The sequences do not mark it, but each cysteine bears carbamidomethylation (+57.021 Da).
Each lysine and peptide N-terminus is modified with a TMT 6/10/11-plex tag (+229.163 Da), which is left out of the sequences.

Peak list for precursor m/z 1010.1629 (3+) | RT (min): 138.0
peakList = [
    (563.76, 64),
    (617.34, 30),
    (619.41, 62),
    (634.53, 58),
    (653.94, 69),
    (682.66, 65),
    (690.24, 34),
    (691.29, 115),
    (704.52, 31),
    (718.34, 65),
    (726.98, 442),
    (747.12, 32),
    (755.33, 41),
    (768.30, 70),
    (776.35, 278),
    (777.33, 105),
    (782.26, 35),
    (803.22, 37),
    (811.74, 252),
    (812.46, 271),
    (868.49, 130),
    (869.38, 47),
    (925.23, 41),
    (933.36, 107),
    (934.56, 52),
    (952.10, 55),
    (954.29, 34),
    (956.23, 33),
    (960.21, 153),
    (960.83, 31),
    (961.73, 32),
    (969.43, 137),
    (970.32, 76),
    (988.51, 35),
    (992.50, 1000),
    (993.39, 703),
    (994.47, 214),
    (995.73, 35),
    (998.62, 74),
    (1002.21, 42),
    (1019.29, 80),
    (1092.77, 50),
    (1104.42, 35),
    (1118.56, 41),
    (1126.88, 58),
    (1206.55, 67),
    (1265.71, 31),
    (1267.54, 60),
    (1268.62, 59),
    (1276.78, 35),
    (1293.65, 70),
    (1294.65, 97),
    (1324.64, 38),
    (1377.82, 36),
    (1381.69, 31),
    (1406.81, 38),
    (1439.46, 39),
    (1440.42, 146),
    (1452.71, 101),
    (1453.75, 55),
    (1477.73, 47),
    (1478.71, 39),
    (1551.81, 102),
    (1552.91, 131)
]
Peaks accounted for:
619.41 → y5
782.26 → y6 +Y
992.50 → y8 +PL
1293.65 → y11 +DSV
1406.81 → y12 +L
1477.73 → y13 +A
690.24 → b4
933.36 → b6 +GW
1104.42 → b8 +GN
1267.54 → b9 +Y
1381.69 → b11 +GG
691.29 → b11^2
1452.71 → b12 +A
726.98 → b12^2
1551.81 → b13 +V
776.35 → b13^2
811.74 → b14^2 +A
868.49 → b15^2 +L
969.43 → b17^2 +DS
1019.29 → b18^2 +V
934.56 → b6+i
993.39 → y8+i
1268.62 → b9+i
1453.75 → b12+i
1478.71 → y13+i
Ranked matches: {"MAEEGWGNYGGAVALDSVPLYQQSTR": "almost certain, 99%"}
Modifications: only the fixed ones
Molecular formula: C130[13C]4H203N34[15N]O43S
Share of listed intensity explained: 61%
Source protein: Cadherin-like beta-sandwich-like domain-containing protein (PAPYR_7943, A0ABQ8UBR7)
Position in protein: 898-923
Protein's organism: Paratrimastix pyriformis

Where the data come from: The sample was taken from Paratrimastix pyriformis. Sample details: material: cells; tmt channels: differential centrifugation subcellular fractions (LOPIT). Digest: trypsin. The measurements used Orbitrap Fusion as the mass spectrometer and CID for fragmentation. Expect fragment mass errors of up to 0.5 m/z.